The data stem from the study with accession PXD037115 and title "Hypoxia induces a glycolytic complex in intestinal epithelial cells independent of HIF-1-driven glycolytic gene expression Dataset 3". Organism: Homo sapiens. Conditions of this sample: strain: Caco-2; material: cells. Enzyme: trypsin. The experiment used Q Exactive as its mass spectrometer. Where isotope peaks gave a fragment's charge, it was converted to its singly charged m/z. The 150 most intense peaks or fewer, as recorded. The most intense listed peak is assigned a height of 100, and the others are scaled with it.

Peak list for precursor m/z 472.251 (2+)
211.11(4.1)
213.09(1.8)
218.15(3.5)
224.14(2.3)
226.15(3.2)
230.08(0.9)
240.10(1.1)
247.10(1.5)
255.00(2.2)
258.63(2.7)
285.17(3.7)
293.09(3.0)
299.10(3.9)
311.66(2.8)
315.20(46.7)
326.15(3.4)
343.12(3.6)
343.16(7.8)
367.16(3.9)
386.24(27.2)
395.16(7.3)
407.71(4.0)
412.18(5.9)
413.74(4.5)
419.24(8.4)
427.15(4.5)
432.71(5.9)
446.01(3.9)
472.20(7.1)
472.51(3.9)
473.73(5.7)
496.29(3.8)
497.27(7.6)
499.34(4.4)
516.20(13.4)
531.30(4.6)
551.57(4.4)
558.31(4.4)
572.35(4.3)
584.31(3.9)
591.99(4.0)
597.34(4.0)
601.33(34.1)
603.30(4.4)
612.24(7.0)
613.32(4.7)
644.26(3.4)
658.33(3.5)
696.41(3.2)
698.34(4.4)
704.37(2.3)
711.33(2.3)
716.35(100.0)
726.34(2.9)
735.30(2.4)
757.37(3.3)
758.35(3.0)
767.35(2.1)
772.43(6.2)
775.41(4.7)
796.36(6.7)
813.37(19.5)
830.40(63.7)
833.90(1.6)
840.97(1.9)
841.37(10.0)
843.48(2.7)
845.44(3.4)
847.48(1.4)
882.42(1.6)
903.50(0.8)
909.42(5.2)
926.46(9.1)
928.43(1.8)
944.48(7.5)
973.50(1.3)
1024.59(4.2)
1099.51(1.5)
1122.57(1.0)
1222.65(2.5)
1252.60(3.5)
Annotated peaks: {"211.11": "b2-NH3", "218.15": "y2", "226.15": "int PK", "230.08": "int ND", "315.20": "y3", "343.16": "b3", "386.24": "y4", "412.18": "b4-H2O", "497.27": "y5-NH3", "601.33": "y6", "698.34": "y7-H2O", "716.35": "y7", "726.34": "b7", "813.37": "y8-NH3", "830.40": "y8"}
Matches: {"LNDSQAPKA": "90%"}
Monoisotopic mass: 942.4771 Da
Intensity explained: 56%
Protein: Immunoglobulin G-binding protein A (spa, P38507)
Residues: 85-93
Species: Staphylococcus aureus
Specificity: one end was not made by the enzyme